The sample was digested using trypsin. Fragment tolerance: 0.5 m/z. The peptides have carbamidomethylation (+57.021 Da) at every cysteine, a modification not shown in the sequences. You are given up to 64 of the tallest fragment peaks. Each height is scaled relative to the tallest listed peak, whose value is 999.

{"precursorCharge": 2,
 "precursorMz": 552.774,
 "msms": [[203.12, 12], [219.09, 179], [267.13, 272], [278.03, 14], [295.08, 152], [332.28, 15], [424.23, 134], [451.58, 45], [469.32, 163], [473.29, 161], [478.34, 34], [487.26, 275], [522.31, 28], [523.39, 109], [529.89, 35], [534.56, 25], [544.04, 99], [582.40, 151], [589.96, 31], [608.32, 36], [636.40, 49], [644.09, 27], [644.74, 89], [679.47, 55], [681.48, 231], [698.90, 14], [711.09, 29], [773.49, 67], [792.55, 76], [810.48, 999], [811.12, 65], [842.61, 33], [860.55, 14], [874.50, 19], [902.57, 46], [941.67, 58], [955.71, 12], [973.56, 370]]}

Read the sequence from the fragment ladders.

The precursor at m/z 552.774, charge 2+, has a neutral mass of 1103.533 Da.

y ladder from the C-terminus, baseline water + proton = 19.018:
y2 203.12: +184.10 = a mass that would fit A + L/I, or P + S
y3 332.28: +129.16 = E
y4 469.32: +137.04 = H
y5 582.40: +113.08 = L/I
y6 681.48: +99.08 = V
y7 810.48: +129.00 = E
y8 941.67: +131.19 = M
From the last y ion to the intact peptide (MH+): 162.87 = Y

From the N-terminus, the b series, with one proton (1.007) as its origin:
b2 295.08: +294.07 = a mass that would fit F + F, or F + M(+15.99), or M + Y, or M(+15.99) + M(+15.99)
b3 424.23: +129.15 = E
b4 523.39: +99.16 = V
b5 636.40: +113.01 = L/I
b6 773.49: +137.09 = H
b7 902.57: +129.08 = E
b8 973.56: +70.99 = A
From the last b ion up to MH+ less water: 112.97 = L/I

The assignment is YMEVIHEAI, and calculation gives its mass as 1103.532 Da. Note that the steps do not separate L from I.

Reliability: almost certain, 99%
Peak labels: y2 = 203.12, a2 = 267.13, b2 = 295.08, y3 = 332.28, b3 = 424.23, y4 = 469.32, b8²⁺ = 487.26, b4 = 523.39, p-H2O²⁺ = 544.04, y5 = 582.40, a5 = 608.32, b5 = 636.40, y6 = 681.48, b6 = 773.49, y7-H2O = 792.55, y7 = 810.48, b7 = 902.57, y8 = 941.67, b8 = 973.56